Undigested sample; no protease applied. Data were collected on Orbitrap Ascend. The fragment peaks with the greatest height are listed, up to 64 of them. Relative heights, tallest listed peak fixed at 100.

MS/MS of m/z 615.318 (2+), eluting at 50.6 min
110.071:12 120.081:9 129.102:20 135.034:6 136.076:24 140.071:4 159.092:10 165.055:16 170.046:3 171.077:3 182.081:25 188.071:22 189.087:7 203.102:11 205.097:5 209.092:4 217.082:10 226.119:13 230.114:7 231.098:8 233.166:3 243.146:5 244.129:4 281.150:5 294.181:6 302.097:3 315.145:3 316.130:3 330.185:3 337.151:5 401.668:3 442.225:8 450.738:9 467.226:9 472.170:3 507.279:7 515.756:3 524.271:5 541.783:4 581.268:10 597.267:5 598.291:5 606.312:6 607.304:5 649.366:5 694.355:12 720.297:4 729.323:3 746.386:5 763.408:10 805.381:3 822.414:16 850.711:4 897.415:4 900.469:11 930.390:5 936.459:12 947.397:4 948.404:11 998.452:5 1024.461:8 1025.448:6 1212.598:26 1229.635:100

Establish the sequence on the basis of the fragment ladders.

The 2+ precursor ion, m/z 615.318, has neutral mass 1228.621 Da.

For the y series, read from the C-terminus and start from water plus a proton (19.018):
y2 294.181: +275.163 = a mass that would fit F + K
y 649.366: +355.185 = a stretch of undetermined residues
y 763.408: +114.042 = N
y 900.469: +137.061 = H
MH+ - last y ion: 329.16 = a stretch of undetermined residues

b series, reading in from the N-terminus, initial value a proton (1.007):
b2 217.082: +216.075 = a mass that would fit C + L/I, or D + T, or E + S
b4 467.226: +250.144 = a mass that would fit H + L/I
b5 581.268: +114.042 = N
b6 694.355: +113.087 = L/I
b7 822.414: +128.059 = Q
b8 936.459: +114.045 = N
Last b ion to MH+ minus water: 275.16 = a mass that would fit F + K

Given the precursor mass, the b ion at 217.082 and the y ion at 900.469 break bonds that are 113.08 apart: L/I

Partial sequence: [gap 216.075]LHNLQN[gap 275.163]. L = Leu or Ile.

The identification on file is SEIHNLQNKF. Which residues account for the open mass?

216.075: SE, 216.075 by calculation
275.163: KF, 275.163 by calculation
Total: 1228.620 Da calculated, 1228.621 Da from the precursor.

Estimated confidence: very strong, 99%
Peak identities:
| m/z | ion |
|---|---|
| 294.181 | y2+ |
| 649.366 | y5+ |
| 763.408 | y6+ |
| 900.469 | y7+ |
| 450.738 | y7++ |
| 507.279 | y8++ |
| 217.082 | b2+ |
| 467.226 | b4+ |
| 581.268 | b5+ |
| 694.355 | b6+ |
| 822.414 | b7+ |
| 936.459 | b8+ |
| 746.386 | y6-NH3+ |
| 442.225 | y7-NH3++ |
| 805.381 | b7-NH3+ |
| 524.271 | b9-NH3++ |
| 189.087 | a2+ |
| 606.312 | p-H2O++ |
| 1229.635 | p+ |
| 110.071 | imm H |
| 120.081 | imm F |